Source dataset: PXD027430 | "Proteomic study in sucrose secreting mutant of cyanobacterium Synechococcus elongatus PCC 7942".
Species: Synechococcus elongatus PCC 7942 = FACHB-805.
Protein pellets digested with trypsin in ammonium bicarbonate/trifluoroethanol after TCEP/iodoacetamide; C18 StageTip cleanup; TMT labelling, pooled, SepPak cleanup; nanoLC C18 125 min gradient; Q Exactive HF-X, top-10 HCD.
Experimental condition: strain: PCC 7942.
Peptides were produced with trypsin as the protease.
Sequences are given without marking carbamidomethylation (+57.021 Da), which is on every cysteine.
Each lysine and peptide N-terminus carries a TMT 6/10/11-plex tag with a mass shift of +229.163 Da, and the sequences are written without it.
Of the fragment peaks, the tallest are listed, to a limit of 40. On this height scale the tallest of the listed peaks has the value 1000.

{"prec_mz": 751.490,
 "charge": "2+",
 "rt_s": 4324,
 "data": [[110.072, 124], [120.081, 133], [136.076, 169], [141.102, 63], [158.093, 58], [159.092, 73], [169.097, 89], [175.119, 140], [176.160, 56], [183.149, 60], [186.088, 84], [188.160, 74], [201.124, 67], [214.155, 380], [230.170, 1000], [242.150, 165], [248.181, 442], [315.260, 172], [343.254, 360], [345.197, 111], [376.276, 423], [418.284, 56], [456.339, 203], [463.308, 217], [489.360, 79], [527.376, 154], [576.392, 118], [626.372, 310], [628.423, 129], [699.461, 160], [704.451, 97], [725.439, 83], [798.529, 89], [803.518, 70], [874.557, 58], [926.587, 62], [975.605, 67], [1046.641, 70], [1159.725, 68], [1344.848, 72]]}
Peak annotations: 376.276 y1 +K, 489.360 y2 +L, 576.392 y3 +S, 704.451 y4 +Q, 803.518 y5 +V, 874.557 y6 +A, 975.605 y7 +T, 1046.641 y8 +A, 1159.725 y9 +L, 343.254 b1 +L, 456.339 b2 +L, 527.376 b3 +A, 628.423 b4 +T, 699.461 b5 +A, 798.529 b6 +V, 926.587 b7 +Q, 315.260 a1, 230.170 whole tag
Proposed sequence: LLATAVQSLK
Assignment confidence: near certain
Modifications: only the fixed ones | Chemical formula: C63[13C]8H126N14[15N]2O18 | Calculated mass: 1500.9645 Da | Share of listed intensity explained: 53% | Bond coverage: 9 of 9 | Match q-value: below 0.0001 | Neutral mass: 1500.965 Da | Order taken from the database: none